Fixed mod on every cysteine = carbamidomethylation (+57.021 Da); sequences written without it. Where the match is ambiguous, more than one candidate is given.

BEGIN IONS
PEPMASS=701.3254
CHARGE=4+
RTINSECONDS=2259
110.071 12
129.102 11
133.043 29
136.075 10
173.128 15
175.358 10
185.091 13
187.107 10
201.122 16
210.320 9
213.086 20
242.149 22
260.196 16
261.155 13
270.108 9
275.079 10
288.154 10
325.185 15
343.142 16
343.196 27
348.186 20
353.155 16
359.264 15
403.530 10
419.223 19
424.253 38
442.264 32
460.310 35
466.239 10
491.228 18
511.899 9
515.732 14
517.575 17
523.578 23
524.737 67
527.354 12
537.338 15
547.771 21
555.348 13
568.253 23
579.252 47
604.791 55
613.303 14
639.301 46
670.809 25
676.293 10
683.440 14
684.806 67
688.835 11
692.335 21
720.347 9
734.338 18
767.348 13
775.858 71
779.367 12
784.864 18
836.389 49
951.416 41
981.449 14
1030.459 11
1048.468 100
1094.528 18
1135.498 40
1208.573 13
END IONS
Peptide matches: {"TNHIGHTGYLNCVTVSPDGSLCASGGK": "99%"}
Share of listed intensity explained: 70%
Bond coverage: 18 of 26
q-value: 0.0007
Measured neutral mass: 2801.272 Da
Assigned peaks: 110.07: immonium H, 129.10: y_1-H2O, 133.04: immonium C(cam), 136.08: immonium Y, 173.13: internal-VT-CO, 185.09: internal-SP, 187.11: y_2-NH3, 201.12: internal-VT, 213.09: internal-PD, 261.16: y_3, 270.11: internal-PDG, 275.08: internal-NC, 288.15: internal-TVS, 348.19: y_4, 353.16: b_3, 403.53: b_11^3, 419.22: y_5, 466.24: b_4, 491.23: b_9^2, 515.73: y_11-H2O^2, 523.58: b_14^3, 524.74: y_11^2, 547.77: b_10^2, 568.25: y_12^2, 579.25: y_6, 604.79: b_11^2, 676.29: b_12-NH3^2, 684.81: b_12^2, 692.34: y_7, 734.34: b_13^2, 775.86: b_14-H2O^2, 779.37: y_8, 784.86: b_14^2, 836.39: y_9, 951.42: y_10, 981.45: b_9, 1030.46: y_11-H2O, 1048.47: y_11, 1094.53: b_10, 1135.50: y_12, 1208.57: b_11

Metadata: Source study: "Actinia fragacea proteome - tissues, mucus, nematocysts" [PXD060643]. The origin of the sample is Actinia fragacea. The sample: extract: SDT buffer protein extract, trypsin digest. Proteins were subjected to digestion with trypsin. Spectra were recorded on Q Exactive HF using HCD fragmentation.